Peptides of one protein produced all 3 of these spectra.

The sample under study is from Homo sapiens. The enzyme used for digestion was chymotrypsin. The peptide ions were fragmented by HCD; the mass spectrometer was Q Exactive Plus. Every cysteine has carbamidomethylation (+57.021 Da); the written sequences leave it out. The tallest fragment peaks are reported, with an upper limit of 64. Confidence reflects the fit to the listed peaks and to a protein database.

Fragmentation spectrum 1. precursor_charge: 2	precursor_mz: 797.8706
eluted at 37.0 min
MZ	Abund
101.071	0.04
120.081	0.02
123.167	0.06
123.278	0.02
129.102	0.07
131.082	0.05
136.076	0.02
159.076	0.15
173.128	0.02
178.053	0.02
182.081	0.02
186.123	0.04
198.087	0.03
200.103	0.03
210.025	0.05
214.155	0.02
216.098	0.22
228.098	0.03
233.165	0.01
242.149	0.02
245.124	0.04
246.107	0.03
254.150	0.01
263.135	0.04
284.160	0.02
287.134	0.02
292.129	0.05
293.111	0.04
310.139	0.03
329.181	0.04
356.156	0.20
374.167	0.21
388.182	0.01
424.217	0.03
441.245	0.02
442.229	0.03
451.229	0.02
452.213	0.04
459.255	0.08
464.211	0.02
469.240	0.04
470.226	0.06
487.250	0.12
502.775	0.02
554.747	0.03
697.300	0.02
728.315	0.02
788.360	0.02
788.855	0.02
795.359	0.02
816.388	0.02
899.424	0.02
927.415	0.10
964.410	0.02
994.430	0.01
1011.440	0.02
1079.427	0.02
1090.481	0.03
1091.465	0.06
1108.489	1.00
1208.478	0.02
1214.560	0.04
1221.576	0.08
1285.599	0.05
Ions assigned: y1 +Y (182.081), y2 +Q (310.139), y6 (795.359), y8 +SE (1011.440), y9 +P (1108.489), y9 2+ (554.747), y10 +I (1221.576), b2 +SA (159.076), b3 +S (246.107), b4 +Q (374.167), b5 +I (487.250), b11 (1214.560), b12 +A (1285.599), y2-H2O (292.129), y2-NH3 (293.111), y9-H2O (1090.481), y9-NH3 (1091.465), b3-H2O (228.098), b4-H2O (356.156), b5-H2O (469.240), b5-NH3 (470.226), a2 (131.082), a5 (459.255), internal-SQ-H2O (198.087), internal-AQ (200.103), internal-QI-CO (214.155), internal-SQ (216.098), internal-QI (242.149), internal-ASQ (287.134), internal-SQI (329.181), internal-PSEREE (728.315), Q immonium (101.071), Y immonium (136.076)
Best candidate: SASQIPSEREEAQY
How sure: near certain

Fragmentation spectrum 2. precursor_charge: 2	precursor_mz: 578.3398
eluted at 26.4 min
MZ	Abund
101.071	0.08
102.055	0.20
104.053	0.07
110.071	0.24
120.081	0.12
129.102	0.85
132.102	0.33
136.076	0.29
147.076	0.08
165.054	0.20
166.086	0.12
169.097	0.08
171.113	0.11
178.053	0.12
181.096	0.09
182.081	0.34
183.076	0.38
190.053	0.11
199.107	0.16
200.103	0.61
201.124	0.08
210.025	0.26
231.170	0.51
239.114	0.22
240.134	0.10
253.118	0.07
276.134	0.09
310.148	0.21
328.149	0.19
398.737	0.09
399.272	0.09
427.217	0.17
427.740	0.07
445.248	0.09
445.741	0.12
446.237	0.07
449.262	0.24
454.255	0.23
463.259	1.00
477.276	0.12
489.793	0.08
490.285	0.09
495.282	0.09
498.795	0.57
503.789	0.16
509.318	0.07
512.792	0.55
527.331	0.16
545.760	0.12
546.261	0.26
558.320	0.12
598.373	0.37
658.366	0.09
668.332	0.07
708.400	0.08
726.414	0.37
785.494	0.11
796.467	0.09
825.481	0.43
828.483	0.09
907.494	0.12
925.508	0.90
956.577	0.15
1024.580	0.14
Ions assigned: y1 +L (132.102), y2 +V (231.170), y8 (828.483), y9 +K (956.577), b2 +AQ (200.103), b5 +KKA (527.331), b6 +A (598.373), b8 +PT (796.467), b8 2+ (398.737), b9 +E (925.508), b9 2+ (463.259), b10 +V (1024.580), b10 2+ (512.792), b2-NH3 (183.076), b5-H2O (509.318), b9-H2O (907.494), b9-H2O 2+ (454.255), b10-H2O 2+ (503.789), internal-AP (169.097), internal-PT-CO (171.113), internal-PT-H2O (181.096), internal-PT (199.107), internal-AAP (240.134), internal-PTE (328.149), internal-KKAA (399.272), internal-PTEV (427.217), Q immonium (101.071), E immonium (102.055)
Best candidate: AQKKAAPTEVL
How sure: near certain

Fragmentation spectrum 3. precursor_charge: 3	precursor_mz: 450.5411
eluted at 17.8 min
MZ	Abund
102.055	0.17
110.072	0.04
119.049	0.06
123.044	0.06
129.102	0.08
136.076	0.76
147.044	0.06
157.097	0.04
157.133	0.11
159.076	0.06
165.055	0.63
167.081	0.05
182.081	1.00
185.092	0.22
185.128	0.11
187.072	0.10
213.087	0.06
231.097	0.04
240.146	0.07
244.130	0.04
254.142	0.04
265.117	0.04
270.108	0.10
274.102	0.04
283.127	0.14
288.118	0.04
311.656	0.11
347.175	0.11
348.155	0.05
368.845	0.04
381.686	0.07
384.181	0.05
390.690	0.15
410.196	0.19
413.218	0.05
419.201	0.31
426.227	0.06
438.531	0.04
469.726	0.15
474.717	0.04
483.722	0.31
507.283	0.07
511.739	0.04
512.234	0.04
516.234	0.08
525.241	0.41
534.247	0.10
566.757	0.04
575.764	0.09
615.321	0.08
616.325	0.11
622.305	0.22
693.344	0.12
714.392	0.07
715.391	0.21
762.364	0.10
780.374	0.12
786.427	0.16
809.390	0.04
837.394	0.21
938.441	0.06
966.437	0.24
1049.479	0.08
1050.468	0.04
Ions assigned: y1 +Y (182.081), y2 +T (283.127), b5 (507.283), b5 2+ (254.142), b6 +D (622.305), b6 2+ (311.656), b7 +A (693.344), b7 2+ (347.175), b8 +S (780.374), b8 2+ (390.690), b9 +G (837.394), b9 2+ (419.201), b10 +E (966.437), b10 2+ (483.722), b11 2+ +T (534.247), y2-H2O (265.117), b8-H2O (762.364), b8-H2O 2+ (381.686), b9-H2O 2+ (410.196), b10-H2O 2+ (474.717), b11-H2O (1049.479), b11-NH3 (1050.468), b11-H2O 2+ (525.241), b12-H2O 2+ (575.764), a10 (938.441), internal-GV-CO (129.102), internal-GV (157.097), internal-AS (159.076), internal-DA (187.072), internal-ET-H2O (213.087), internal-ET (231.097), internal-GET-H2O (270.108), internal-DAS (274.102), internal-GET (288.118), E immonium (102.055), H immonium (110.072), Y immonium (136.076)
Best candidate: GHRGVDASGETTY
How sure: near certain

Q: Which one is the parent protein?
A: Phosphatidylinositol 4-phosphate 5-kinase type-1 gamma (PIP5K1C, O60331).

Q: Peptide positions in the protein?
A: AQKKAAPTEVL (34-44), GHRGVDASGETTY (59-71), SASQIPSEREEAQY (476-489).

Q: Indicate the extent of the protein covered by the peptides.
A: 6% coverage, from 38 of 668 residues.